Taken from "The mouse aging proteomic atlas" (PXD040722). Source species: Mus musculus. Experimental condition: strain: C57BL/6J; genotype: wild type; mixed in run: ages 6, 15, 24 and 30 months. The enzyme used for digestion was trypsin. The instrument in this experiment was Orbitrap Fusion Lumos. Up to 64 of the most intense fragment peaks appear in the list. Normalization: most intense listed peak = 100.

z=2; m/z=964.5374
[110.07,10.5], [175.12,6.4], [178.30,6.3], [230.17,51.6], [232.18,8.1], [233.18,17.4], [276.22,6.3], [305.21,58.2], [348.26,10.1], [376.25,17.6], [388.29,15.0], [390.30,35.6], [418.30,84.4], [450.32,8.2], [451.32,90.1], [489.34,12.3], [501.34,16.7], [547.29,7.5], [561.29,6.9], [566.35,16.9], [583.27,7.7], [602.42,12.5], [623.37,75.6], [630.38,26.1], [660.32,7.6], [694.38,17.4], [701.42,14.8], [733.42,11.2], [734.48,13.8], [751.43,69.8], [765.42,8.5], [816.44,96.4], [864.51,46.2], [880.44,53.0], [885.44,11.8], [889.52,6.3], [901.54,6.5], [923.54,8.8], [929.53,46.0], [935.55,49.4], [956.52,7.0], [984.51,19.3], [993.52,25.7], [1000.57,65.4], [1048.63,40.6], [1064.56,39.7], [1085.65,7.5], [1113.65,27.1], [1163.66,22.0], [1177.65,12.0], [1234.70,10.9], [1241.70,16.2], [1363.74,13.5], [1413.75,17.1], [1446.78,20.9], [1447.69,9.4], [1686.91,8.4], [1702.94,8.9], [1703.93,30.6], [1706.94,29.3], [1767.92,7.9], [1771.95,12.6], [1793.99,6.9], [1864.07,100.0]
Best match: (+304.21)-LM(+15.99)EADIAIQGDK(+304.21), 99%
Molecular formula: C71[13C]14H144N16[15N]4O27S
Mass error: +1.1 ppm
Bonds covered: 11 of 11
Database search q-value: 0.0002
Protein match: Spectrin beta chain, erythrocytic (Sptb, P15508)
Protein positions: 564-575
Protein's organism: Mus musculus
Precursor neutral mass: 1927.060 Da
Order not shown by the fragments: none
Interpreted peaks:
305.21 → tag ion
390.30 → a1
418.30 → b1
451.32 → y1
501.34 → b2-64
566.35 → y2
623.37 → y3
630.38 → b3-64
694.38 → b3
701.42 → b4-64
733.42 → y4-18
751.43 → y4
765.42 → b4
816.44 → b5-64
864.51 → y5
880.44 → b5
929.53 → b6-64
935.55 → y6
993.52 → b6
1000.57 → b7-64
1048.63 → y7
1064.56 → b7
1113.65 → b8-64
1163.66 → y8
1177.65 → b8
1234.70 → y9
1241.70 → b9-64
1363.74 → y10
1413.75 → b11-64
1446.78 → y11-64